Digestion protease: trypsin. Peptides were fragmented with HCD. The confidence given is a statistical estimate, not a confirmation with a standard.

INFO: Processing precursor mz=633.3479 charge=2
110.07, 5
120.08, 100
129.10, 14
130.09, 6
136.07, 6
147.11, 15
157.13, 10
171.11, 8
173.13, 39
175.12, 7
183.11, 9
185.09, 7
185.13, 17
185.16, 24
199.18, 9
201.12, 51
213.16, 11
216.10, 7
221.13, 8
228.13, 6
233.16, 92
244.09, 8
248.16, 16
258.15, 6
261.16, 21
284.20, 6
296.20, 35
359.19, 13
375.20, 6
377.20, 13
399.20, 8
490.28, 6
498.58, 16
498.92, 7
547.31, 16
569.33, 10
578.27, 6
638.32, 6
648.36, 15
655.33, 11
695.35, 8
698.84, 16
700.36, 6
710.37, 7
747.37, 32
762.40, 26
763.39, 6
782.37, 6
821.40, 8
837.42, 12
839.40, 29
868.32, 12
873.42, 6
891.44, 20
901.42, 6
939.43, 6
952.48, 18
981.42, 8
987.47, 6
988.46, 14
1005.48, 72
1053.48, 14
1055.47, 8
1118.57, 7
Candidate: VTIIGSGPAAHTAA - confident
PTMs: none | Chemical formula: C55H92N16O18 | Calculated mass: 1264.6776 Da | Error: +2.9 ppm | Bonds covered: 7 of 13 | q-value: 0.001 | Species: Candida albicans | Precursor neutral mass: 1264.681 Da | Termini: one end was not made by the enzyme | Order not shown by the fragments: V1-T2, P8-A10, H11-A14
Peak assignments: b2 201.12 | a2 173.13 | b3-H2O 296.20 | y10 839.40 | y11 952.48 | b2-H2O 183.11 | y4 399.20 | y8 695.35 | y10-H2O 821.40 | y9 782.37 | IGS internal 258.15 | IIG internal 284.20 | y7 638.32 | imm(H) 110.07